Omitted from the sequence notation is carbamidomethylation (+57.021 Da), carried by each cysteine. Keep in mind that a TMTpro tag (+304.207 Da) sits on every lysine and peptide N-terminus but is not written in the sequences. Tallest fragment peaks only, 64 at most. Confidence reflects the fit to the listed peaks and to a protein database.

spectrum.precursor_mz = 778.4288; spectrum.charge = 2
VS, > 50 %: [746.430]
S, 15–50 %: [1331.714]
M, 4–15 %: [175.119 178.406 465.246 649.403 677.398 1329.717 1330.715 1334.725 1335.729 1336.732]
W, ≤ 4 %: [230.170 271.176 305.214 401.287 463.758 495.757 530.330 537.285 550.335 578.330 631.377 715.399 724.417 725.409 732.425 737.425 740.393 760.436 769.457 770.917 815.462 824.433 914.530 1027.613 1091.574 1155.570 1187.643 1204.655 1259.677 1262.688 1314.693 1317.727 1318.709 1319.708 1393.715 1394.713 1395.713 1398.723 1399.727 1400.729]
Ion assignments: 175.119 -> y1+, 401.287 -> y3+, 530.330 -> y4+, 631.377 -> y5+, 732.425 -> y6+, 465.246 -> b1+, 578.330 -> b2+, 677.398 -> b3+, 824.433 -> b4+, 1155.570 -> b7+, 271.176 -> y2-NH3+, 715.399 -> y6-NH3+, 815.462 -> y7-CH4SO+, 914.530 -> y8-CH4SO+, 1027.613 -> y9-CH4SO+, 760.436 -> b4-CH4SO+, 1091.574 -> b7-CH4SO+, 1204.655 -> b8-CH4SO+, 550.335 -> a2+, 649.403 -> a3+, 746.430 -> prec-CH4SO++, 305.214 -> intact tag
Top hit: CLVM(ox)TTEILR
Certainty: 0.98
Lower-ranked matches: n/a
PTMs: oxidation on M4
Molecular formula: C60[13C]7H119N15[15N]2O20S2
Calculated monoisotopic mass: 1554.8434 Da
Mass error: -0.2 ppm
Share of listed intensity explained: 56%
Backbone bonds with an ion: 8 of 9
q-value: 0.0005
Protein: Exosome RNA helicase MTR4 (MTREX, P42285)
Protein positions: 224-233
Species: Homo sapiens
Specificity: one end was not made by the enzyme
Order not shown by the fragments: none

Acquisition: Species sampled: Homo sapiens. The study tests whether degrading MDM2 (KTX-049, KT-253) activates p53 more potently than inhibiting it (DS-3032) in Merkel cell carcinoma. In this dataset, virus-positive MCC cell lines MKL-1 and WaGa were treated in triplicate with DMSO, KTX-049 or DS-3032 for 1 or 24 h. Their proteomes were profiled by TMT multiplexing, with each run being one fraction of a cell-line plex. For digestion, trypsin was used. The instrument was Orbitrap Fusion Lumos, and the fragmentation method was HCD.